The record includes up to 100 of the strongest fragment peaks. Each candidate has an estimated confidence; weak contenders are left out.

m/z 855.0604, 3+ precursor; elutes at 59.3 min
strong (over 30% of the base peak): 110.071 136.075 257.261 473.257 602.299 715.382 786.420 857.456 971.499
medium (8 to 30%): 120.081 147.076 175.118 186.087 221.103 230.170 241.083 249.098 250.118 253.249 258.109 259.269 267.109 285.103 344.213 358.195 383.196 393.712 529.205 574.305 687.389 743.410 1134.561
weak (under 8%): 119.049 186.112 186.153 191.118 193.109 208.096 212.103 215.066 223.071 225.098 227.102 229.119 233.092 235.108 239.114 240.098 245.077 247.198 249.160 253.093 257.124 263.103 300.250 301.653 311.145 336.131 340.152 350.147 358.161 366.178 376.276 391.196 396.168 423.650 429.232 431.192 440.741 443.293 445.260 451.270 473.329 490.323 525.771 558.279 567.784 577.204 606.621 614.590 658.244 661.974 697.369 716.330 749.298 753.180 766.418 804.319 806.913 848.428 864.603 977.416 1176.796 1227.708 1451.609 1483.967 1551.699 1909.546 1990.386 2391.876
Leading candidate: [TMT6plex]-NEELAANYLLDHM[Oxidation]HEFDEQ
Probability correct: 99%
Other candidates: none
Calculated mass: 2562.1536 Da; Intensity explained: 66%; Cleavages seen: 11 of 18; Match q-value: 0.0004; Protein match: Ubiquitin receptor RAD23 (KIW84_066126, A0A9D4WIP7); Position in protein: 390-408; Observed mass: 2562.159 Da; Residues whose order the peaks leave open: L9-H12, H14-E18
Ion assignments: y1 = 147.076 | y6 = 804.319 | b1 = 344.213 | b2 = 473.257 | b3 = 602.299 | b4 = 715.382 | b5 = 786.420 | b6 = 857.456 | b7 = 971.499 | b8 = 1134.561 | b12++ = 806.913 | y2-H2O = 258.109 | b4-H2O = 697.369 | a2 = 445.260 | a3 = 574.305 | a4 = 687.389 | internal-AN = 186.087 | internal-DH-CO = 225.098 | internal-LD = 229.119 | internal-FD-CO = 235.108 | internal-HE-CO = 239.114 | internal-DE = 245.077 | internal-HE-H2O = 249.098 | internal-DH = 253.093 | internal-AAN = 257.124 | internal-FD = 263.103 | internal-HE = 267.109 | internal-HM[Oxidation] = 285.103 | internal-LDH = 366.178 | internal-NYL = 391.196 | internal-HEFD = 529.205 | immonium H = 110.071 | immonium F = 120.081 | immonium Y = 136.075 | tag ion = 230.170

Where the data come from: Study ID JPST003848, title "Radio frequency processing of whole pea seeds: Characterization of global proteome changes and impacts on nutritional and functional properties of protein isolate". Sample organism: Lathyrus oleraceus subsp. oleraceus. Recorded for this sample: material: seed protein isolate. Digestion of the proteins employed trypsin. Instrument = Q Exactive.